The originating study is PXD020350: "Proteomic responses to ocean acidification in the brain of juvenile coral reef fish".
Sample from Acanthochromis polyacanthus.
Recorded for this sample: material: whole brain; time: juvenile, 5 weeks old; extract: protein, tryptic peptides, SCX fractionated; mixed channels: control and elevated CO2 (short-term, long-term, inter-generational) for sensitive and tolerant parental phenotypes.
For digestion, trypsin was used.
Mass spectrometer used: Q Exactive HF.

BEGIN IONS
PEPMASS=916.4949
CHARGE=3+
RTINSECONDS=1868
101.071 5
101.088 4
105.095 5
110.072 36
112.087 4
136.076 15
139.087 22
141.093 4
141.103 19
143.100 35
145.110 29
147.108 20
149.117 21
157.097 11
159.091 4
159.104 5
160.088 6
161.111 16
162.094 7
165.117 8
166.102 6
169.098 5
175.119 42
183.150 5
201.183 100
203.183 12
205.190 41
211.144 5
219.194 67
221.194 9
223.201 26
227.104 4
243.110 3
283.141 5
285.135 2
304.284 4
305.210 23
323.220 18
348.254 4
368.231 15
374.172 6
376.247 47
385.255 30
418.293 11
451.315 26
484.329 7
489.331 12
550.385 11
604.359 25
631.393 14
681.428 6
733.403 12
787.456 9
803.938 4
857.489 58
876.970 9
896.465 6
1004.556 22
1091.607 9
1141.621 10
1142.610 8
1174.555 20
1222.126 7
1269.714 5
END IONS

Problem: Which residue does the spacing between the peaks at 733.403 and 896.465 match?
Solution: A residue mass of 163.063, that of tyrosine (Y), matches the observed gap of 163.062.

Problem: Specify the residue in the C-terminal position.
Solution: R (arginine).

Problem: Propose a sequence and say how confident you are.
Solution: (itraq8)-ALDEYYDK(itraq8)HFPEFVPLR, probability 99%

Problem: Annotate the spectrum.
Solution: y1 at 175.12 | y3 at 385.26 | y4 at 484.33 | y5 at 631.39 | y7 at 857.49 | y8 at 1004.56 | y9 at 1141.62 | y10++ at 787.46 | b1 at 376.25 | b2 at 489.33 | b3 at 604.36 | b4 at 733.40 | b5 at 896.47 | b7 at 1174.56 | b8++ at 803.94 | y3-NH3 at 368.23 | b15-NH3++ at 1222.13 | a1 at 348.25 | int. FPE at 374.17 | Imm-H at 110.07 | Imm-R-NH3 at 112.09 | Imm-Y at 136.08 | cleaved tag at 305.21

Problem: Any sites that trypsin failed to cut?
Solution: 1 found, after K8.

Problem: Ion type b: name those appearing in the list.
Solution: b1, b2, b3, b4, b5, b7 and b8.

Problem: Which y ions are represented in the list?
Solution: y1, y3, y4, y5, y7, y8, y9 and y10.